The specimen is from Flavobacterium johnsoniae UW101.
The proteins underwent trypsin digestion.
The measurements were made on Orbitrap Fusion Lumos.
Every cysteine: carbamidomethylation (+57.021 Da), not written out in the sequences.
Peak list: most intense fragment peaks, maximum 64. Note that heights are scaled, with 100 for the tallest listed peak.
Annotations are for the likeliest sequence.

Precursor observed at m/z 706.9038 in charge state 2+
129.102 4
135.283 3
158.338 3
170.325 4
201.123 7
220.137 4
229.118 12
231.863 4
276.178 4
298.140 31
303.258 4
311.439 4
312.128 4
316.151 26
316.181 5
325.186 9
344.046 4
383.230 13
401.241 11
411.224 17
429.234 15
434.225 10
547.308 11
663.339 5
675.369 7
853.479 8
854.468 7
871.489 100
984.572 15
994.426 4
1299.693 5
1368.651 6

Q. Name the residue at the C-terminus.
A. Lysine, i.e. K.

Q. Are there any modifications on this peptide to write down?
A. Yes, namely deamidation on N2.

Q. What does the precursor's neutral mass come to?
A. 1411.793 Da, i.e. (m/z − 1.00728) × 2.

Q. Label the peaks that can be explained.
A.
434.225  y4
547.308  y5 +I
675.369  y6 +Q
871.489  y8 +PV
984.572  y9 +I
229.118  b2 +IN[+0.9840]
316.151  b3 +S
429.234  b4 +L
129.102  y1-H2O
853.479  y8-H2O
854.468  y8-NH3
298.140  b3-H2O
411.224  b4-H2O
201.123  a2
401.241  a4
325.186  int(PVQ)

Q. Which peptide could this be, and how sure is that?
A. IN[+0.9840]SLIPVQIGTEK
Confidence: 0.98

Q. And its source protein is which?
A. Regulator of chromosome condensation, RCC1 (Fjoh_1189, A5FKP6), residues 308 to 320.

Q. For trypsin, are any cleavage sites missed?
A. None.